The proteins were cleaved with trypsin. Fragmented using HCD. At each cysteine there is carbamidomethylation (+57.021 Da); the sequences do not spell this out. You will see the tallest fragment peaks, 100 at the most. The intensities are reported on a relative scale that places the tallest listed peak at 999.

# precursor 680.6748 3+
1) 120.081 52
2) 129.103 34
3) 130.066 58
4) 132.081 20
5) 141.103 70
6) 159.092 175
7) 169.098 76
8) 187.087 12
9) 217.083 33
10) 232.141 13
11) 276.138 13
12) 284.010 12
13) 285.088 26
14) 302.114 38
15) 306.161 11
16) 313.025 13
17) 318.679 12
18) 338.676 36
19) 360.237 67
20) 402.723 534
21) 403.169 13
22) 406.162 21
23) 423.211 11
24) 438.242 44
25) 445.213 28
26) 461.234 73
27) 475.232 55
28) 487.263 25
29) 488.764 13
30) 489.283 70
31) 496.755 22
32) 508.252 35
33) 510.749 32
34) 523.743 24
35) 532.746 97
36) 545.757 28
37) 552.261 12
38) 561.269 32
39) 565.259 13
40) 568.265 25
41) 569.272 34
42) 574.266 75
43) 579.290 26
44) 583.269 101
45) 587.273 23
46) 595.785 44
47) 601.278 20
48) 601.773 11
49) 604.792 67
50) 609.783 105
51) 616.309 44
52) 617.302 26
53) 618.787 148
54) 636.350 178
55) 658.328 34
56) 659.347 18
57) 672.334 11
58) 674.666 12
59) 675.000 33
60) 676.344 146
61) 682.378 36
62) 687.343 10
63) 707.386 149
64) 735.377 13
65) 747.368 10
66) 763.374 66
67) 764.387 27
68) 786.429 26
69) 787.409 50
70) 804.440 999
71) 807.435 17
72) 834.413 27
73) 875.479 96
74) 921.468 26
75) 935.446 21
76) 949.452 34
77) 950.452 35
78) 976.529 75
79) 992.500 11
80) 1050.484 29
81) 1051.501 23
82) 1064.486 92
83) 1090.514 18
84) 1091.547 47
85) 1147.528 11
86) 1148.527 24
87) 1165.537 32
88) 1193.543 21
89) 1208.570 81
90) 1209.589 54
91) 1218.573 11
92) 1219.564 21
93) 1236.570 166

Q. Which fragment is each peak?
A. 360.237 = y(3) +GRK, 489.283 = y(4) +E, 636.350 = y(5) +F, 318.679 = y(5)(2+), 707.386 = y(6) +A, 804.440 = y(7) +P, 402.723 = y(7)(2+), 875.479 = y(8) +A, 438.242 = y(8)(2+), 976.529 = y(9) +T, 488.764 = y(9)(2+), 1091.547 = y(10) +D, 487.263 = b(4), 616.309 = b(5) +E, 763.374 = b(6) +F, 949.452 = b(7) +W, 475.232 = b(7)(2+), 1064.486 = b(8) +D, 532.746 = b(8)(2+), 1165.537 = b(9) +T, 583.269 = b(9)(2+), 1236.570 = b(10) +A, 618.787 = b(10)(2+), 129.103 = y(1)-18, 786.429 = y(7)-18, 787.409 = y(7)-17, 523.743 = b(8)-18(2+), 1147.528 = b(9)-18, 574.266 = b(9)-18(2+), 1218.573 = b(10)-18, 609.783 = b(10)-18(2+), 735.377 = a(6), 921.468 = a(7), 1208.570 = a(10), 674.666 = parent-18(3+), 675.000 = parent-17(3+), 141.103 = int(AP-28), 169.098 = int(AP), 217.083 = int(DT), 302.114 = int(WD), 445.213 = int(PAFE), 120.081 = Imm-F, 159.092 = Imm-W, 950.452 = b(7) 13C

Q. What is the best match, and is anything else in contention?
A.
  SKRDEFWDTAPAFEGRK (0.99)

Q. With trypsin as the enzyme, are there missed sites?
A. 3 found, after K2, R3 and R16.

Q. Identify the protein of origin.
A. Ubiquitin domain-containing protein 1 (UBTD1, Q9HAC8), residues 49 to 65; it is shared, with other genes numbering 1.

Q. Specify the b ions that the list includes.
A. b4, b5, b6, b7, b8, b9 and b10.